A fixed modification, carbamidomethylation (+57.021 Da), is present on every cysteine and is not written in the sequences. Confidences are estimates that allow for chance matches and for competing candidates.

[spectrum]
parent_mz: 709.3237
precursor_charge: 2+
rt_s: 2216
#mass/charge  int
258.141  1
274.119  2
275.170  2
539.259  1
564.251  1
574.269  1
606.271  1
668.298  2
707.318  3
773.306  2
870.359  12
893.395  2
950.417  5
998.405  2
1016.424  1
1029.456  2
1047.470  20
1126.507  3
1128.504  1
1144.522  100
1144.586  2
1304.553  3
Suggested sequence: LCPPGWTESDQK, near certain
Theoretical neutral mass: 1416.6344 Da | Mass error: -1.1 ppm | Matched intensity: 87% | Bonds covered: 8 of 11 | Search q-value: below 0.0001
Peak identities: 275.170 y(2), 606.271 y(5), 707.318 y(6), 893.395 y(7), 950.417 y(8), 1047.470 y(9), 1144.522 y(10), 1304.553 y(11), 274.119 b(2), 258.141 y(2)-NH3, 1029.456 y(9)-H2O, 1126.507 y(10)-H2O, 564.251 y(10)-NH3++, 539.259 int PPGWT, 668.298 int PPGWTE

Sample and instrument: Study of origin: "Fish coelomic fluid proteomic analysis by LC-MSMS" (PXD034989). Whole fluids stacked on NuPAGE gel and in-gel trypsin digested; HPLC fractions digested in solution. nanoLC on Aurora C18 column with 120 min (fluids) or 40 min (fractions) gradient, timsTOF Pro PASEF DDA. Digestion enzyme: trypsin. The measurements were made on timsTOF Pro.